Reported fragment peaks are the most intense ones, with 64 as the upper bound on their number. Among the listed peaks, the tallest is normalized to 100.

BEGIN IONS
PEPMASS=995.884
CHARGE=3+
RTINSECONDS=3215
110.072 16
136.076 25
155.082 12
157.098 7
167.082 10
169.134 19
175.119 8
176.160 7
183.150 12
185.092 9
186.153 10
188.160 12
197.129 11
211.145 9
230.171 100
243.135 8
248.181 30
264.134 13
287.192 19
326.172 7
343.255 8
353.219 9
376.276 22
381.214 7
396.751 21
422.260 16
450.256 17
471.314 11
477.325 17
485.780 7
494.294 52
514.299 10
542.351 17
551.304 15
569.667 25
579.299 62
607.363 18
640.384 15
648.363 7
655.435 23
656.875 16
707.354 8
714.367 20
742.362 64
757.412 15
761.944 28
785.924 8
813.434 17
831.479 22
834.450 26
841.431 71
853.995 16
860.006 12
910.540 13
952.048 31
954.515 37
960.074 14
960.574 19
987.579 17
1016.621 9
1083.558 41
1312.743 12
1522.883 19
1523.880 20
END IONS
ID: (+229.16)-GYEYVLEPSPVPLPLDRPQETK(+229.16) (high)
PTMs: a TMT 6/10/11-plex tag on the N-terminus and a TMT 6/10/11-plex tag on K22; Molecular formula: C132[13C]8H219N29[15N]2O40; Explained intensity: 69%; Cleavages seen: 14 of 21; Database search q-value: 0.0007; Measured neutral mass: 2984.630 Da; Residues whose order the peaks leave open: P8-S9, P10-V11, P12-L13, P14-D16, P18-E20
Fragment matches:
- Imm-Y, 136.076
- PS-CO internal, 157.098
- PS-H2O internal, 167.082
- PV-CO internal, 169.134
- PL-CO internal, 183.150
- PS internal, 185.092
- PV internal, 197.129
- PL internal, 211.145
- tag ion, 230.171
- LE internal, 243.135
- b1, 287.192
- PLD internal, 326.172
- y1, 376.276
- PSPV internal, 381.214
- a2, 422.260
- b2, 450.256
- y2, 477.325
- y6-NH3²⁺, 485.780
- y6²⁺, 494.294
- a3, 551.304
- b3, 579.299
- y9-NH3²⁺, 648.363
- y9²⁺, 656.875
- a4, 714.367
- b4, 742.362
- y11²⁺, 761.944
- a5, 813.434
- y5, 831.479
- b5, 841.431
- y13²⁺, 860.006
- y15²⁺, 952.048
- b6, 954.515
- y6, 987.579
- b7, 1083.558
- y9, 1312.743
- y11, 1522.883
- y11 13C, 1523.880

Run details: The sample derives from Mus musculus. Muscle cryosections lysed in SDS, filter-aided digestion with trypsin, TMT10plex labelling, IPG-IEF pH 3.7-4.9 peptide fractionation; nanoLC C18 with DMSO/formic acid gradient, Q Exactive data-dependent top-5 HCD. Experimental condition: strain: C57BL/6 background; material: tibialis anterior muscle; health: mixed: healthy and Duchenne muscular dystrophy models; multiplexed genotypes: wild type, mdx, mdx52 (3 mice each); fraction: IEF fraction 41. Enzyme used for proteolysis: trypsin. Acquisition: HCD on Q Exactive.